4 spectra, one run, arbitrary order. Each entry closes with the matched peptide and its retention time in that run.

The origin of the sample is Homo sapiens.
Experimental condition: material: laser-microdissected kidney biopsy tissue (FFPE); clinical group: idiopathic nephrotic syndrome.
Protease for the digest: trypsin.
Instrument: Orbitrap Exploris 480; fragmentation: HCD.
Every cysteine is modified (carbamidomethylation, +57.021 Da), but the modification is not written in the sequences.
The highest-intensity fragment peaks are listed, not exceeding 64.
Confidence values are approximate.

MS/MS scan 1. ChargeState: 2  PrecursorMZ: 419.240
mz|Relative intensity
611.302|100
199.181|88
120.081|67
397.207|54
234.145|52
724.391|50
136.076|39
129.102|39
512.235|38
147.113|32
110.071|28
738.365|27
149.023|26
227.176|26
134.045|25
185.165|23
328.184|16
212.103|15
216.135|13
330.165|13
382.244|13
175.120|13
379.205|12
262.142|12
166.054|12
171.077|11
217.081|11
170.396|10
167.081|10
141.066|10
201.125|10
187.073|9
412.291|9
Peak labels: {"y1": 147.11, "y2": 234.15, "y3": 397.21, "y4": 512.24, "y5": 611.30, "y6": 724.39, "b2": 227.18, "y1-H2O": 129.10, "y2-H2O": 216.14, "a2": 199.18, "int LVD": 328.18, "imm. Y": 136.08}
Putative peptide: ILVDYSK
Est. probability: 0.99
tR = 36.5 min

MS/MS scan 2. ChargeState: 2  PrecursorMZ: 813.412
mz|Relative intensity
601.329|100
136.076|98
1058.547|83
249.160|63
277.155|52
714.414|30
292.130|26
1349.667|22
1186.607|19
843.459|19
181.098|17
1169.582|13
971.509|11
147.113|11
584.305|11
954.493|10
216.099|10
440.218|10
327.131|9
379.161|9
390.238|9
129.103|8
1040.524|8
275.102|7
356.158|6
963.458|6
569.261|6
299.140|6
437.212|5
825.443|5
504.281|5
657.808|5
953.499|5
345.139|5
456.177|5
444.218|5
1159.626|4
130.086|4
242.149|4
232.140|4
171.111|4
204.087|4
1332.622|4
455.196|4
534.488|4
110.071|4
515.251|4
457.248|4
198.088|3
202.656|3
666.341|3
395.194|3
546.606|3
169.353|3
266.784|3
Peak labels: {"y1": 147.11, "y4": 390.24, "y5": 504.28, "y6": 601.33, "y7": 714.41, "y8": 843.46, "y9": 971.51, "y10": 1058.55, "y11": 1186.61, "y12": 1349.67, "b2": 277.16, "b3": 440.22, "y1-H2O": 129.10, "y1-NH3": 130.09, "y6-NH3": 584.31, "y8-H2O": 825.44, "y9-H2O": 953.50, "y9-NH3": 954.49, "y11-NH3": 1169.58, "y12-H2O 2+": 666.34, "a2": 249.16, "int QS-H2O": 198.09, "int QS": 216.10, "int YQ": 292.13, "int SQE-H2O": 327.13, "int SQE": 345.14, "int PNGS": 356.16, "int YQS": 379.16, "int YYQ": 455.20, "imm. Y": 136.08}
Putative peptide: LYYQSQELPNGSVK
Est. probability: 0.99
tR = 47.3 min

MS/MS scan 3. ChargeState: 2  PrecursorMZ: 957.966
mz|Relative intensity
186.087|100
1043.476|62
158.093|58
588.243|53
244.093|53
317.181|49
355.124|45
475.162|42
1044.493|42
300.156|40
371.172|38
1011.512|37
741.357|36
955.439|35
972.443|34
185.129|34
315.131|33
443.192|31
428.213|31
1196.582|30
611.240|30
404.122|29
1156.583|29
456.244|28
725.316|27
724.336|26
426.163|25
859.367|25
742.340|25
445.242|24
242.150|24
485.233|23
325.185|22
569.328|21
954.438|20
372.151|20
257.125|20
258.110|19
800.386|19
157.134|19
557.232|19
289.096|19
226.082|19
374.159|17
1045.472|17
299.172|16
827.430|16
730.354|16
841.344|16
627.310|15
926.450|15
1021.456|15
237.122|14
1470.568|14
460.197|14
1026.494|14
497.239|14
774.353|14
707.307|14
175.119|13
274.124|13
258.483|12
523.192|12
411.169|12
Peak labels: {"y3": 317.18, "b2": 185.13, "b3": 300.16, "b4": 428.21, "b5": 588.24, "b8": 859.37, "b9": 972.44, "b10": 1043.48, "b11": 1156.58, "y3-H2O": 299.17, "y5-NH3": 485.23, "y7-H2O": 741.36, "y7-NH3": 742.34, "y9-NH3": 926.45, "b8-H2O": 841.34, "b9-H2O": 954.44, "a2": 157.13, "int ANA": 257.13, "int ADQ": 315.13, "int QEN": 372.15, "int DQC": 404.12, "int PSSLA": 456.24, "int ADQC": 475.16, "int PSSLAI": 569.33}
Putative peptide: IADQCPSSLAIQENANAL
Est. probability: 0.99
tR = 67.1 min

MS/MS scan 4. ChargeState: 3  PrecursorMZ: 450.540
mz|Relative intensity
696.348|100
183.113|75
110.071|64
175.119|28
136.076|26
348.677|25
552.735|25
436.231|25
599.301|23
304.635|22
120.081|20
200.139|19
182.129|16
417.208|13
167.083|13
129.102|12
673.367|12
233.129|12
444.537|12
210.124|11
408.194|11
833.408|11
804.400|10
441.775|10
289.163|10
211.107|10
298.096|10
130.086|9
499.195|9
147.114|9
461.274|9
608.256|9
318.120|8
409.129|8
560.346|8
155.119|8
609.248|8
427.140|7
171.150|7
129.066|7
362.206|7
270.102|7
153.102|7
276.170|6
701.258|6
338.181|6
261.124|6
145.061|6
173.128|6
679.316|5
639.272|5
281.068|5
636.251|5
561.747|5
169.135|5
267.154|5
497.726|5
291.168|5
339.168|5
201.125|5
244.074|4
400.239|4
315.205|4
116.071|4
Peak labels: {"y1": 175.12, "y2": 289.16, "y3": 436.23, "y4": 599.30, "y5": 696.35, "y5 2+": 348.68, "y6": 833.41, "y6 2+": 417.21, "y8 2+": 561.75, "y5-NH3": 679.32, "y8-H2O 2+": 552.74, "b2-H2O": 210.12, "b2-NH3": 211.11, "b3-H2O": 339.17, "b4-H2O": 499.20, "b5-H2O": 636.25, "a2": 200.14, "precursor-H2O 3+": 444.54, "int PY-CO": 233.13, "int PY": 261.12, "int CH-CO": 270.10, "int CH": 298.10, "int PYF": 408.19, "int ECH-H2O": 409.13, "int ECH": 427.14, "imm. H": 110.07, "imm. F": 120.08, "imm. Y": 136.08}
Putative peptide: QVECHPYFNR
Est. probability: 0.99
tR = 30.4 min